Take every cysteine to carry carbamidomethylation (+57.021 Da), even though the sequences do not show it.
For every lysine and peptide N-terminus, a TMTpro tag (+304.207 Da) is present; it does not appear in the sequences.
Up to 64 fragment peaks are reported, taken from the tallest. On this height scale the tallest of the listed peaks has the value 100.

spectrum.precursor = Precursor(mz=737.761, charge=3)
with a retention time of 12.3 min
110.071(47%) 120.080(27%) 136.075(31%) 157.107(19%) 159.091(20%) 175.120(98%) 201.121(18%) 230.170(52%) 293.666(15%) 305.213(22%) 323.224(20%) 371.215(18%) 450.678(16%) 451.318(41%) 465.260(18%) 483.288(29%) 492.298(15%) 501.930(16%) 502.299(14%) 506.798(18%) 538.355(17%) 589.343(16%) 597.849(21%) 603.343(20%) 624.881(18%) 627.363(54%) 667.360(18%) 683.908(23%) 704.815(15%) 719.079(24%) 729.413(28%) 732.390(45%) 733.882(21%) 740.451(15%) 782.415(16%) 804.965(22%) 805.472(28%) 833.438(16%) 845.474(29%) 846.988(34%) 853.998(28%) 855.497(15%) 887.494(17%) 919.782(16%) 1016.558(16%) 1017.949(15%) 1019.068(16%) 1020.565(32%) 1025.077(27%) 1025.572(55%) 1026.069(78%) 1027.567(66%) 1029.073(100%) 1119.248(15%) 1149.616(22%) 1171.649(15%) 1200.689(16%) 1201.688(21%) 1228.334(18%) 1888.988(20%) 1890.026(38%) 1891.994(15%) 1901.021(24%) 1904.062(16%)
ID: CNKLEILETIVDR [0.99]
Mods: only the fixed ones
Matched intensity: 29%
Backbone bonds with an ion: 7 of 12
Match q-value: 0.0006
Protein match: 5'-AMP-activated protein kinase subunit gamma-2 (PRKAG2, Q9UGJ0)
Protein positions: 511-523
Organism: Homo sapiens
Neutral mass: 2210.261 Da
Order not fixed by the main ion series: C1-K3, L4-E5, I10-D12
Peak labels: 157.107 is y(1)-H2O | 175.120 is y(1) | 293.666 is y(5)-NH3++ | 305.213 is cleaved tag | 502.299 is y(4) | 603.343 is y(5) | 627.363 is b(5)++ | 683.908 is b(6)++ | 732.390 is y(6) | 740.451 is b(7)++ | 804.965 is b(8)++ | 805.472 is b(8)++ 13C | 845.474 is y(7) | 846.988 is b(9)-NH3++ | 855.497 is b(9)++ | 1019.068 is b(12)++ | 1200.689 is y(10) | 1201.688 is y(10) 13C

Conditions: Organism of origin: Homo sapiens. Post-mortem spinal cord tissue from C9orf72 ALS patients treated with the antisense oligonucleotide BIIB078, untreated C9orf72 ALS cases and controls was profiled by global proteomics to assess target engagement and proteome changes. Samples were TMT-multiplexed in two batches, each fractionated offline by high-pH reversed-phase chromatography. Proteolytic enzyme: trypsin. Instrument: Orbitrap Astral, HCD.